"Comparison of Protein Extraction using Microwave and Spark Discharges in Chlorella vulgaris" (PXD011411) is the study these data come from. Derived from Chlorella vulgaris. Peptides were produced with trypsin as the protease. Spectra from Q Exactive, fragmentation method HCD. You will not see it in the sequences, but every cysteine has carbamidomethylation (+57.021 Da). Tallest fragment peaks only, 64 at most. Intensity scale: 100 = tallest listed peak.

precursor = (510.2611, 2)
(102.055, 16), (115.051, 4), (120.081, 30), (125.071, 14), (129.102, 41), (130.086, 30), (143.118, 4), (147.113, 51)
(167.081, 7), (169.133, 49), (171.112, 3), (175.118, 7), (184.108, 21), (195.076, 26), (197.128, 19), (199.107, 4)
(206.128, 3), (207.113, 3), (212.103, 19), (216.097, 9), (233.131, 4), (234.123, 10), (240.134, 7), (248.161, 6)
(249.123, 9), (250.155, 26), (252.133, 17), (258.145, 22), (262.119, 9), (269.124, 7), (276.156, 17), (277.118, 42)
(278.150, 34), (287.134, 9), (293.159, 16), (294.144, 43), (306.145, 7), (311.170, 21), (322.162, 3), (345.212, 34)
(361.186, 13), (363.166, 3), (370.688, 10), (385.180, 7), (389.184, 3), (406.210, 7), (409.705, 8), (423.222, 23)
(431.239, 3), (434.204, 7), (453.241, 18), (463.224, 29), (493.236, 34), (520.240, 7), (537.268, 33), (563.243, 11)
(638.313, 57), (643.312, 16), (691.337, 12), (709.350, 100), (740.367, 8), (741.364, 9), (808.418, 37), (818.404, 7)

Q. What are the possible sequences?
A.
1) NPVATNFEK (99%)

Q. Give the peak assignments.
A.
imm E: 102.055
imm F: 120.081
y1-H2O: 129.102
y1-NH3: 130.086
internal VA-CO: 143.118
y1: 147.113
internal PV-CO: 169.133
internal VA: 171.112
a2: 184.108
b2-NH3: 195.076
internal PV: 197.128
b2: 212.103
internal TN: 216.097
internal NF-CO: 234.123
internal FE-CO: 249.123
y2-H2O: 258.145
internal NF: 262.119
internal ATN-H2O: 269.124
y2: 276.156
internal FE: 277.118
internal ATN: 287.134
b3-H2O: 293.159
b3-NH3: 294.144
b3: 311.170
internal TNF: 363.166
y3: 423.222
internal ATNF: 434.204
y8^2+: 453.241
y4-NH3: 520.240
y4: 537.268
y5: 638.313
y6-H2O: 691.337
y6: 709.350
y7: 808.418